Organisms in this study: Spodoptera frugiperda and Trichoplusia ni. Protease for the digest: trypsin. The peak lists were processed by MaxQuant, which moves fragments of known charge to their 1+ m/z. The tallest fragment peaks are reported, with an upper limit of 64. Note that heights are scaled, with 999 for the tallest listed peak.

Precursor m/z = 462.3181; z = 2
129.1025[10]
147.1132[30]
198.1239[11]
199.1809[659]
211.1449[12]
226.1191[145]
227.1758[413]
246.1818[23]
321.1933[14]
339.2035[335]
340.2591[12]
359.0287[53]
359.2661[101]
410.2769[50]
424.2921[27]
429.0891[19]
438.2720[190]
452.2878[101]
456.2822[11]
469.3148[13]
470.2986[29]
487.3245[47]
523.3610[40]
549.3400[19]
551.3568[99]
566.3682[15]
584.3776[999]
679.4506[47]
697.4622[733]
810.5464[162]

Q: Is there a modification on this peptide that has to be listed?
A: No.

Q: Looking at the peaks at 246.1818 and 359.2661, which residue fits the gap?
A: It works out to 113.0843, which fits leucine or isoleucine (L/I) (residue mass 113.0841).

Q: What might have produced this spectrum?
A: IIIPQLVK
Certainty: 0.99

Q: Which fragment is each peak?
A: 147.1132: y1, 246.1818: y2, 359.2661: y3, 487.3245: y4, 584.3776: y5, 697.4622: y6, 810.5464: y7, 227.1758: b2, 340.2591: b3, 129.1025: y1-H2O, 469.3148: y4-H2O, 470.2986: y4-NH3, 199.1809: a2, 198.1239: internal-PQ-CO, 211.1449: internal-IP, 226.1191: internal-PQ, 339.2035: internal-IPQ, 438.2720: internal-PQLV, 452.2878: internal-IIPQ

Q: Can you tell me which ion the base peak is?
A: m/z 584.3776 is due to y5, that is, the last 5 residues (PQLVK), charge 1+.